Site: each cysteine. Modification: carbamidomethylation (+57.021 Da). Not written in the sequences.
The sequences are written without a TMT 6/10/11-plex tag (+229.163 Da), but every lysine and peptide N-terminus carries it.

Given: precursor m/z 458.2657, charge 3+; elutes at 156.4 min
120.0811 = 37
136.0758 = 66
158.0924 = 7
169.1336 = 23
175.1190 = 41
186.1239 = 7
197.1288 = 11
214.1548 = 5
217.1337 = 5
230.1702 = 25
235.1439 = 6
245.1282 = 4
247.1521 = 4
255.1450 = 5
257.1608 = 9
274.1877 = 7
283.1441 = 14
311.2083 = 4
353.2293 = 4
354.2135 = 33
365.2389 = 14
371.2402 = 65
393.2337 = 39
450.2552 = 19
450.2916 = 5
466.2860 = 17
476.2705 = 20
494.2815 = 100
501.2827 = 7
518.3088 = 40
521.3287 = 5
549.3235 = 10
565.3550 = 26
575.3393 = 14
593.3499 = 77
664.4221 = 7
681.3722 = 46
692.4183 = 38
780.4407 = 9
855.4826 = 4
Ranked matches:
  YTVVYFPVR (confident)
Formula: C65[13C]4H102N13[15N]O15 | Theoretical neutral mass: 1371.7754 Da | Precursor error: -0.1 ppm | Share of listed intensity explained: 91% | Backbone bonds with an ion: 8 of 8 | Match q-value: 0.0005 | Protein match: Glutathione S-transferase P (GSTP1, P09211) | Precursor neutral mass: 1371.775 Da | Cleavage: one end was not made by the enzyme
Identified fragments:
120.08 → immonium F
136.08 → immonium Y
158.09 → y1-NH3
169.13 → int(PV-CO)
175.12 → y1
186.12 → y3^2+
197.13 → int(PV)
217.13 → int(FP-CO)
230.17 → tag ion
245.13 → int(FP)
257.16 → y2-NH3
274.19 → y2
353.23 → y3-H2O
354.21 → y3-NH3
365.24 → a1
371.24 → y3
393.23 → b1
466.29 → a2
476.27 → b2-H2O
494.28 → b2
501.28 → y4-NH3
518.31 → y4
565.36 → a3
575.34 → b3-H2O
593.35 → b3
664.42 → a4
681.37 → y5
692.42 → b4
780.44 → y6
855.48 → b5

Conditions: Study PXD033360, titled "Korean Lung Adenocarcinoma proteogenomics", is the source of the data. Sample from Homo sapiens. Sample conditions: material: lung tissue; clinical group: never-smoker lung adenocarcinoma without EGFR or ALK alteration; extract: tryptic peptides, high-pH reversed-phase fraction, global proteome; fraction: 20. Proteins were digested with trypsin. Instrument: Q Exactive; fragmentation: HCD.